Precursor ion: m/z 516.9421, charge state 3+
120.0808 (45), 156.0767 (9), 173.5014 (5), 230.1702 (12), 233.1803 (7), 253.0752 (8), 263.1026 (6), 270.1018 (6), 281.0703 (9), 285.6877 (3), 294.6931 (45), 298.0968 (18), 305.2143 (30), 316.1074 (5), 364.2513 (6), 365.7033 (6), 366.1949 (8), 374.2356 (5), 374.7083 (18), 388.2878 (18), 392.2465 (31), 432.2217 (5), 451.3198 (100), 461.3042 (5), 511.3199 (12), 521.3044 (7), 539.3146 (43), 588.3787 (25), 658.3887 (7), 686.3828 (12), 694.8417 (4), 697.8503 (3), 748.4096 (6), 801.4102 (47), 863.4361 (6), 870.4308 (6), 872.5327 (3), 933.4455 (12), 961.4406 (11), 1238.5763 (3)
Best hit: (tmtpro)-SFFDC(cam)HK(tmtpro)
Probability: 99%
Other candidates: none in contention
Formula: C58[13C]14H107N13[15N]4O18S; Calculated mass: 1547.8052 Da; Cleavages seen: 6 of 6; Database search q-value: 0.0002; Measured neutral mass: 1547.804 Da; Residues whose order the peaks leave open: none
Fragment annotation:
120.0808 45 imm(F)
156.0767 9 n/a
173.5014 5 n/a
230.1702 12 n/a
233.1803 7 n/a
253.0752 8 n/a
263.1026 6 int. FD
270.1018 6 int. C(cam)H-CO
281.0703 9 n/a
285.6877 3 n/a
294.6931 45 y2++
298.0968 18 int. C(cam)H
305.2143 30 cleaved tag
316.1074 5 n/a
364.2513 6 a1
365.7033 6 n/a
366.1949 8 y3-NH3++
374.2356 5 n/a
374.7083 18 y3++
388.2878 18 n/a
392.2465 31 b1
432.2217 5 y4++
451.3198 100 y1
461.3042 5 n/a
511.3199 12 a2
521.3044 7 b2-H2O
539.3146 43 b2
588.3787 25 y2
658.3887 7 a3
686.3828 12 b3
694.8417 4 n/a
697.8503 3 n/a
748.4096 6 y3
801.4102 47 b4
863.4361 6 y4
870.4308 6 n/a
872.5327 3 n/a
933.4455 12 a5
961.4406 11 b5
1238.5763 3 n/a

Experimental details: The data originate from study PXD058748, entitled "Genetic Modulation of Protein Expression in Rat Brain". Source organism: Rattus norvegicus. Conditions of this sample: material: whole brain. Protein cleavage by trypsin. Mass spectrometer: Orbitrap Fusion. Fragmentation method: HCD.